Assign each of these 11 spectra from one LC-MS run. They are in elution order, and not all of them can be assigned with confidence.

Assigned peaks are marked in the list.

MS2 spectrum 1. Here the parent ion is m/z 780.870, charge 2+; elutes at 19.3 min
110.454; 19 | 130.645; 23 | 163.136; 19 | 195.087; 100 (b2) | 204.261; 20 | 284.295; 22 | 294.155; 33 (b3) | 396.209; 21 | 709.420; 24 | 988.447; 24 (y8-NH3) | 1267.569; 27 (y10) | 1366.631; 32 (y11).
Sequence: GHVFDTYSSEYKK (prob. 60%)

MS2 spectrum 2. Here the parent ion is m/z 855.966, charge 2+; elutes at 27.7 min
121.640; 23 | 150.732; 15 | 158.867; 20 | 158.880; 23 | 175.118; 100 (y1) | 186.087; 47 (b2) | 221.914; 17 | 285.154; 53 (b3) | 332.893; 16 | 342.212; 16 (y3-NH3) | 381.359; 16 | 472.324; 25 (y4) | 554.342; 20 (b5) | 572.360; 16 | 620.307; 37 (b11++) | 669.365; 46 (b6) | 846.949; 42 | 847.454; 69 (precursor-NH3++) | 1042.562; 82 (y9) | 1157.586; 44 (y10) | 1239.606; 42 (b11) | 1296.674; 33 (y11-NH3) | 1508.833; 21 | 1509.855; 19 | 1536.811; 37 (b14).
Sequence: ANVIRDGQQQEILAR (prob. 90%)
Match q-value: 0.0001
Organism: Aspergillus brasiliensis

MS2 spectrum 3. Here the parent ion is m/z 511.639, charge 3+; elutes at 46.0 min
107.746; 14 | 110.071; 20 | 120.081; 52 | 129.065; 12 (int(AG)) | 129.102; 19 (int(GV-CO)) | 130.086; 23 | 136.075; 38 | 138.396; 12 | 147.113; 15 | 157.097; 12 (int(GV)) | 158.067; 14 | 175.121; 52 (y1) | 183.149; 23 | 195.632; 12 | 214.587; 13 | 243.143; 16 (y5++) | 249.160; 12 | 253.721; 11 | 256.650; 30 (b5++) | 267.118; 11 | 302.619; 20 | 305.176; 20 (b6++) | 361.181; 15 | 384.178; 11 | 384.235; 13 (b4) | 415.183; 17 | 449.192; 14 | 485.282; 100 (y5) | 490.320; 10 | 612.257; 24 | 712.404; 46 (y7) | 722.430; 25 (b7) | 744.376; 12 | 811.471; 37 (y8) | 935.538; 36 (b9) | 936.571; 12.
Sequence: RAGVQPLVNLPGVGR (prob. 99%)
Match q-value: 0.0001
Organism: Aspergillus brasiliensis

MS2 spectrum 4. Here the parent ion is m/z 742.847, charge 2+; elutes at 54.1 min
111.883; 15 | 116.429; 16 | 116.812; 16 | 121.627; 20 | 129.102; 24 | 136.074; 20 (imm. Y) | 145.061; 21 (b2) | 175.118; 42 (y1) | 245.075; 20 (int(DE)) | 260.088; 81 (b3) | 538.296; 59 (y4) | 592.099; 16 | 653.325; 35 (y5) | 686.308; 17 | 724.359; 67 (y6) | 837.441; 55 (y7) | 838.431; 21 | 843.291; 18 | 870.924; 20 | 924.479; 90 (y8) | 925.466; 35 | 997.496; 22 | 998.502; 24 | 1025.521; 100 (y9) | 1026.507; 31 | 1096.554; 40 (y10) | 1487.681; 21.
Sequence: SGDEATSLADYVTR (prob. 99%)
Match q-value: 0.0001
Organism: Aspergillus brasiliensis

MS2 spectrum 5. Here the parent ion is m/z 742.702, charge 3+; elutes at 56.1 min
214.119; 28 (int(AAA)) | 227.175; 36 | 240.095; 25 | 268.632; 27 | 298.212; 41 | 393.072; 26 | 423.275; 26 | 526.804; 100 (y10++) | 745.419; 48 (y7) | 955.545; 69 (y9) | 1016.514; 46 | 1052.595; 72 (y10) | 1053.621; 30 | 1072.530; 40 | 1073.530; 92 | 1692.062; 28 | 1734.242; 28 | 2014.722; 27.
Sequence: QTDEATEAAADAPPLATPLSTR (prob. 60%)

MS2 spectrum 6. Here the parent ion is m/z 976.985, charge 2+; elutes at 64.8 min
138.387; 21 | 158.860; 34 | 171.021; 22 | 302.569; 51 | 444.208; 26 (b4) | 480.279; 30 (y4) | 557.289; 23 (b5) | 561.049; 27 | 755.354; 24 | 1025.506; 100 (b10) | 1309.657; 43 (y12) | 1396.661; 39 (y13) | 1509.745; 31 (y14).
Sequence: DTVQLSGVQPMTTDYGIK (prob. 90%)
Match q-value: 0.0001
Organism: Aspergillus brasiliensis

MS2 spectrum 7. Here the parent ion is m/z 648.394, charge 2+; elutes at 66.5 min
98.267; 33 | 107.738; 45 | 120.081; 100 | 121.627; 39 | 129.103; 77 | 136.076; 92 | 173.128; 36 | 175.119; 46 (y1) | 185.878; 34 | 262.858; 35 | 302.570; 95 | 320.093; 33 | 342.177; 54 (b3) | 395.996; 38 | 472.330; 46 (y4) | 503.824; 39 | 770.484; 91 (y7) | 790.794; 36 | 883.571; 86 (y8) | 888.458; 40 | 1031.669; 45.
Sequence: INNALGQILLAR (prob. 90%)
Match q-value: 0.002

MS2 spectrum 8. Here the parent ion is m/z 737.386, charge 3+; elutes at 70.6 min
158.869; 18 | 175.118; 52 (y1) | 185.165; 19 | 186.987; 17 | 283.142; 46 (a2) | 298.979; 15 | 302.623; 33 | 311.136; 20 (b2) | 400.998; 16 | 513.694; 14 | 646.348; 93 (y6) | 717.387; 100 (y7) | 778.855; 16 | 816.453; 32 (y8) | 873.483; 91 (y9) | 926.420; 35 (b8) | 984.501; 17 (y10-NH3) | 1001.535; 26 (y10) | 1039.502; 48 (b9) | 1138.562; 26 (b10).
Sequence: YFSEKDGVLVAQGVAGSVLDR (prob. 99%)
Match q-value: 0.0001
Organism: Aspergillus brasiliensis

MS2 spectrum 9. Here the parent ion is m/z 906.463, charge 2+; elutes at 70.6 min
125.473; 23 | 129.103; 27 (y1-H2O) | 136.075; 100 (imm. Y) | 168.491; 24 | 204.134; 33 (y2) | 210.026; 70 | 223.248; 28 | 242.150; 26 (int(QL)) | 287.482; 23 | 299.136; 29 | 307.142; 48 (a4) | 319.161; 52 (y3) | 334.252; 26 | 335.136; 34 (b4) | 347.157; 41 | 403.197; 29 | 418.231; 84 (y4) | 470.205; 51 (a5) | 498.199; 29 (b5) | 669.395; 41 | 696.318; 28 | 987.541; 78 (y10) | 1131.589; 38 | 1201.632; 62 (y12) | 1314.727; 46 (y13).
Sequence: GGGYYIDVGASQLIVDGK (prob. 90%)
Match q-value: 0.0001
Organism: Aspergillus brasiliensis

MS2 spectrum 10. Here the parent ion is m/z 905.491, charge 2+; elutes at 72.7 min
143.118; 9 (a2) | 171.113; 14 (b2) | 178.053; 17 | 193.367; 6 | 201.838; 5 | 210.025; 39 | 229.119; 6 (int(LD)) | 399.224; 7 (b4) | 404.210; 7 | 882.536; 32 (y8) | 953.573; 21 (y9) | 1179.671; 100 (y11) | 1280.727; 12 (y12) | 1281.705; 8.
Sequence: AVLDMTPEAPSPVITIR (prob. 90%)
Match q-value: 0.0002
Organism: Aspergillus brasiliensis

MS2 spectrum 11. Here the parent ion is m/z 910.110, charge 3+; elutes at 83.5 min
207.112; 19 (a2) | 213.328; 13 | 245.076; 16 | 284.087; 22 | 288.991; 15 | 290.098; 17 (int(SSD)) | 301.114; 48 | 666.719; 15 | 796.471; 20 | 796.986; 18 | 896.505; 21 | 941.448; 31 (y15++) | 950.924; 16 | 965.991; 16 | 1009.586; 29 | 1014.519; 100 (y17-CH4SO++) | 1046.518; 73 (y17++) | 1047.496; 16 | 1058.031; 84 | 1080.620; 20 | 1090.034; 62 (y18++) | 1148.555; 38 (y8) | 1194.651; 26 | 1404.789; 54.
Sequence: FSSDLSPLM(+15.99)SSLALDYAYC(+57.02)IFRR (prob. 60%)

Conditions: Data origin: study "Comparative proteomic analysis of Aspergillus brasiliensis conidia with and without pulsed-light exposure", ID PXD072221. The sample was sourced from Aspergillus brasiliensis CBS 101740. Digestion of the proteins employed trypsin. Instrument for these spectra: Q Exactive HF.